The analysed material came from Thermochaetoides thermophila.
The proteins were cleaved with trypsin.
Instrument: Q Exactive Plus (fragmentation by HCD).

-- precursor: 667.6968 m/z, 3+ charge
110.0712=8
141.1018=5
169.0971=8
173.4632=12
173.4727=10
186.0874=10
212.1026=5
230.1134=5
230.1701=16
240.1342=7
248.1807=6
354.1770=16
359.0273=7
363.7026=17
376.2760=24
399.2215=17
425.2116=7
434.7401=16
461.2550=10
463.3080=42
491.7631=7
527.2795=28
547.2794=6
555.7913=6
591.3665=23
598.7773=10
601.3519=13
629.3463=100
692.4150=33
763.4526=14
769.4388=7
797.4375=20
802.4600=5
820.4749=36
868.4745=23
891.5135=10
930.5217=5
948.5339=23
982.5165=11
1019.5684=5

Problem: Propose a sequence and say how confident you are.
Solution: [TMT6plex]-SGSPAPAANAGAGATQSK[TMT6plex]
Estimated confidence: 99%

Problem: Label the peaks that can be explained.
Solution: 141.1018 internal-PA-CO, 169.0971 internal-PA, 186.0874 internal-AN, 212.1026 internal-TQ-H2O, 230.1134 internal-TQ, 230.1701 whole tag, 240.1342 internal-APA, 354.1770 internal-PAAN, 376.2760 y1, 425.2116 internal-PAANA, 461.2550 b3, 463.3080 y2, 591.3665 y3, 601.3519 a5, 629.3463 b5, 692.4150 y4, 763.4526 y5, 769.4388 a7, 797.4375 b7, 802.4600 y6-H2O, 820.4749 y6, 868.4745 b8, 891.5135 y7, 930.5217 y8-H2O, 948.5339 y8, 982.5165 b9, 1019.5684 y9

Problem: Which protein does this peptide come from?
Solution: Uncharacterized protein (CTHT_0067340, G0SGS0, Chaetomium thermophilum), residues 151 to 168.

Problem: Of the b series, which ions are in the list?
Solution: b3, b5, b7, b8 and b9.

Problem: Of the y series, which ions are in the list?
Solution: y1, y2, y3, y4, y5, y6, y7, y8 and y9.